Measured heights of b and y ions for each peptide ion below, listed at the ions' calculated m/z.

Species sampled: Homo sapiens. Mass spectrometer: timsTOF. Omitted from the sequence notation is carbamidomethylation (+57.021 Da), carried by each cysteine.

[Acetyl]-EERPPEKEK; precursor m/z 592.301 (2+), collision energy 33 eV
276.16	83	y2
404.25	43	y3
533.29	58	y4
651.31	100	b5
780.35	66	b6
908.45	40	b7
1037.49	75	b8

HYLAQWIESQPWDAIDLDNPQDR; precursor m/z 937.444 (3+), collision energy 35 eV
456.74	39	b7^2
486.72	69	y8^2
515.26	52	y4
521.26	47	b8^2
543.26	59	y9^2
564.78	39	b9^2
613.31	31	b5
629.30	31	y5
636.30	27	y11^2
677.33	72	b11^2
744.33	45	y6
770.37	67	b12^2
777.86	80	y13^2
799.39	26	b6
827.89	42	b13^2
841.89	28	y14^2
857.41	36	y7
863.40	28	b14^2
912.47	33	b7
919.95	61	b15^2
949.93	41	y16^2
972.44	92	y8
977.46	100	b16^2
1006.47	42	y17^2
1034.00	51	b17^2
1041.52	42	b8
1085.52	44	y9
1091.52	24	b18^2
1128.55	30	b9
1148.54	34	b19^2
1156.56	37	y10
1163.54	20	y19^2
1197.06	86	b20^2
1256.61	27	b10
1271.59	25	y11
1554.72	22	y13

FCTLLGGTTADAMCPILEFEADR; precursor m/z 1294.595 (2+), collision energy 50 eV
409.15	100	b3
490.23	68	y4
522.24	68	b4
635.32	52	b5
637.29	100	y5
692.34	71	b6
749.37	46	b7
766.34	62	y6
850.41	46	b8
879.42	57	y7
951.46	40	b9
1089.56	94	y9
1137.52	59	b11
1208.56	23	b12
1249.59	72	y10

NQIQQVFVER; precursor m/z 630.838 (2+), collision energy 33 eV
243.11	67	b2
304.16	70	y2
356.19	91	b3
403.23	39	y3
484.25	70	b4
550.30	89	y4
612.31	60	b5
649.37	49	y5
711.38	54	b6
777.43	100	y6
858.45	62	b7
905.48	89	y7
957.52	20	b8
1018.57	94	y8

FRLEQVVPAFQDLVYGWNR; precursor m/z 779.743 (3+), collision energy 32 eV
436.75	43	b7^2
475.24	41	y3
485.28	37	b8^2
532.26	59	y4
575.79	66	y9^2
594.33	100	b10^2
649.32	56	y10^2
658.36	55	b11^2
695.33	46	y5
715.88	20	b12^2
733.36	54	y12^2
772.42	56	b13^2
773.43	38	b6
794.39	54	y6
821.95	35	b14^2
872.50	25	b7
896.46	65	y15^2
907.48	37	y7
1025.03	27	b17^2
1040.59	54	b9
1095.58	63	y18^2
1150.56	30	y9
1187.66	26	b10
1297.63	17	y10
1465.72	34	y12

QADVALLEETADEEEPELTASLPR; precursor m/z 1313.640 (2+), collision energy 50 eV
472.29	100	y4
543.32	47	y5
598.32	59	b6
983.55	83	y9
1070.54	90	b10
1643.73	32	b15
1657.79	44	y15

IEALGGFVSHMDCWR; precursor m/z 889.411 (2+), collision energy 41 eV
314.17	100	b3
427.26	12	b4
541.30	41	b6
636.26	27	y4
688.37	34	b7
767.30	33	y5
787.43	32	b8
874.47	15	b9
904.36	19	y6
991.39	17	y7
1090.46	21	y8
1237.52	12	y9
1257.59	19	b12
1351.57	14	y11
1535.69	16	y13

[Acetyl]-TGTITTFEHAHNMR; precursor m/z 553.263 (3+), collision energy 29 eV
302.13	21	b3
383.18	46	y6^2
415.22	19	b4
420.20	15	y3
447.70	30	y7^2
521.24	18	y8^2
557.26	23	y4
571.76	100	y9^2
622.29	73	y10^2
628.30	26	y5
678.83	49	y11^2
729.35	30	y12^2
757.86	22	y13^2
765.36	26	y6
894.40	20	y7
1041.47	14	y8
1142.52	10	y9
1243.56	11	y10

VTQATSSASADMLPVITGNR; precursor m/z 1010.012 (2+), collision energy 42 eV
346.18	100	y3
400.22	79	b4
447.23	58	y4
501.27	73	b5
560.32	46	y5
588.30	51	b6
675.33	56	b7
746.37	44	b8
756.44	51	y7
833.40	48	b9
869.52	55	y8
904.44	37	b10
1000.56	58	y9
1019.46	52	b11
1115.59	21	y10
1150.50	29	b12
1263.59	26	b13
1273.66	58	y12
1344.69	32	y13
1431.73	30	y14
1459.71	47	b15
1518.76	29	y15

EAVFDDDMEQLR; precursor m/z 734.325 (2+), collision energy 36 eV
288.20	68	y2
300.16	93	b3
416.26	48	y3
447.22	14	b4
545.30	52	y4
562.25	15	b5
676.34	25	y5
791.37	41	y6
792.30	25	b7
906.40	86	y7
1021.43	100	y8
1168.49	39	y9
1180.45	31	b10
1267.56	46	y10
1293.53	26	b11

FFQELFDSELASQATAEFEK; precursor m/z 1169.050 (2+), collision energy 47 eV
295.14	51	b2
423.20	86	b3
423.22	62	y3
552.25	100	b4
552.27	36	y4
623.30	41	y5
665.33	24	b5
724.35	26	y6
795.39	58	y7
812.40	71	b6
923.45	36	y8
1010.48	39	y9
1014.46	46	b8
1081.52	52	y10
1194.60	38	y11
1256.58	20	b10
1327.62	62	b11
1410.67	26	y13
1525.70	26	y14
1672.77	23	y15

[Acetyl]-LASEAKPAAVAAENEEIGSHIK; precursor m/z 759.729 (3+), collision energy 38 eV
227.14	26	b2
260.20	25	y2
314.17	47	b3
321.68	8	b6^2
392.22	53	y7^2
397.26	21	y3
441.24	43	b9^2
443.21	29	b4
484.29	35	y4
490.77	64	b10^2
513.76	31	y9^2
514.25	21	b5
526.29	82	b11^2
541.31	80	y5
561.81	56	b12^2
578.29	36	y10^2
613.80	46	y11^2
626.33	26	b13^2
642.35	16	b6
649.32	33	y12^2
654.39	31	y6
683.35	36	b14^2
698.86	57	y13^2
734.38	47	y14^2
739.40	43	b7
747.88	12	b15^2
783.44	44	y7
810.44	39	b8
812.40	25	b16^2
818.42	39	y16^2
868.94	31	b17^2
881.47	38	b9
882.47	34	y17^2
897.45	23	b18^2
912.48	28	y8
917.99	23	y18^2
980.54	27	b10
982.51	40	y19^2
1009.49	32	b20^2
1026.02	31	y20^2
1026.52	100	y9
1051.58	13	b11
1061.54	34	y21^2
1122.62	46	b12
1155.56	42	y10
1226.60	23	y11
1251.66	21	b13
1297.64	33	y12
1396.71	27	y13
1623.79	11	b16

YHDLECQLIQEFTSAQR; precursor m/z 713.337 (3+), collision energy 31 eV
301.13	36	b2
303.18	38	y2
374.21	50	y3
409.66	42	b6^2
419.71	89	y7^2
461.25	18	y4
473.69	40	b7^2
483.74	82	y8^2
529.24	59	b4
530.23	41	b8^2
540.28	35	y9^2
562.29	44	y5
586.77	55	b9^2
650.80	34	b10^2
658.28	20	b5
660.85	52	y11^2
709.36	100	y6
715.32	38	b11^2
818.31	61	b6
838.41	86	y7
839.38	53	b13^2
861.93	33	y14^2
946.37	39	b7
966.46	57	y8
1059.46	35	b8
1079.55	38	y9
1172.54	42	b9
1192.63	27	y10